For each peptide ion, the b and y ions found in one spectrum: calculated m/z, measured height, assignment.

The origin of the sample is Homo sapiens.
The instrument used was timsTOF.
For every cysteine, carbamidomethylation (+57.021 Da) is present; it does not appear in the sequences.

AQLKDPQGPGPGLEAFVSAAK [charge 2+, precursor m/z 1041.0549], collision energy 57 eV
653.36 317 b6
693.39 586 y7
935.49 558 b9
992.52 999 b10
992.54 317 y10
1089.57 627 b11
1089.59 289 y11

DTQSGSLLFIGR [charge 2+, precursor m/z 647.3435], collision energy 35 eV
232.14 796 y2
345.22 364 y3
492.29 999 y4
605.38 635 y5
689.31 307 b7
718.46 874 y6
802.39 416 b8
805.49 114 y7
862.51 578 y8
949.46 114 b9
949.55 593 y9
1077.61 130 y10

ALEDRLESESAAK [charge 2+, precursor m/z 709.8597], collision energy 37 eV
289.19 538 y3
505.26 999 y5
592.29 461 y6
721.34 867 y7
827.43 483 b7
1043.50 373 b9
1130.53 812 b10
1201.57 110 b11

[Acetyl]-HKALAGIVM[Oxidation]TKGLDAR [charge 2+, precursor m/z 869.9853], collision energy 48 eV
308.17 999 b2
379.21 416 b3
492.29 693 b4
563.33 467 b5
907.47 335 y8
1176.64 387 y11
1247.68 190 y12
1360.76 496 y13
1431.80 357 y14

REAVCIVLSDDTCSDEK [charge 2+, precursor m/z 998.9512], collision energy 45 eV
638.24 258 y5
739.29 303 y6
828.44 819 b7
854.32 999 y7
941.52 954 b8
969.35 853 y8
1056.38 528 y9
1359.66 202 b12

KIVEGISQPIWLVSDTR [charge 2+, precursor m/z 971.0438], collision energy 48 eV
242.19 999 b2
276.17 465 y2
341.25 528 b3
391.19 385 y3
470.30 522 b4
478.23 448 y4
527.32 471 b5
577.29 689 y5
640.40 781 b6
690.38 413 y6
727.43 121 b7
855.49 207 b8
876.46 293 y7
1086.59 557 y9
1214.65 258 y10
1301.68 103 y11
1414.77 316 y12
1665.92 201 b15

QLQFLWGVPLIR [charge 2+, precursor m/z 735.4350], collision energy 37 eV
242.15 580 b2
498.34 719 y4
630.36 236 b5
654.43 784 y6
840.51 999 y7
953.59 290 y8
1100.66 473 y9

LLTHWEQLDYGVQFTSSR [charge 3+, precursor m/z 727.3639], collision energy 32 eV
262.15 734 y2
349.18 802 y3
450.23 461 y4
454.73 743 b7++
465.28 743 b4
522.76 555 y9++
568.79 435 b9++
597.30 862 y5
651.36 743 b5
678.83 999 b11++
725.36 563 y6
728.37 956 b12++
780.40 85 b6
792.40 965 b13++
881.45 504 y8
908.46 367 b7
1003.49 871 b17++
1021.55 350 b8
1044.51 640 y9
1136.57 845 b9
1159.54 205 y10
1356.66 427 b11
1455.73 256 b12

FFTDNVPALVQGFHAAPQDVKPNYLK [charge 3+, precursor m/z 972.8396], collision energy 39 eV
396.19 568 b3
511.22 416 b4
601.33 394 y10++
625.26 560 b5
724.33 863 b6
787.39 507 b14++
821.38 424 b7
861.52 447 y7
956.51 431 y17++
1005.50 484 b9
1028.50 719 b19++
1078.03 530 b20++
1097.09 545 y20++
1104.57 212 b10
1146.63 999 y21++
1201.66 363 y10
1203.65 401 y22++
1311.69 613 y24++
1385.22 174 y25++

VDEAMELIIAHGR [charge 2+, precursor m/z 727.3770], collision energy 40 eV
344.15 244 b3
369.20 457 y3
415.18 425 b4
440.24 158 y4
546.22 45 b5
553.32 936 y5
666.40 520 y6
675.27 172 b6
779.49 583 y7
788.35 185 b7
901.43 339 b8
908.53 999 y8
1014.52 719 b9
1039.57 592 y9
1110.61 348 y10
1239.65 172 y11

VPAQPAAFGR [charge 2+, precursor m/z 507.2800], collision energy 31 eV
268.17 612 b3
396.22 338 b4
450.25 746 y4
618.34 936 y6
746.39 999 y7
817.43 401 y8
914.48 528 y9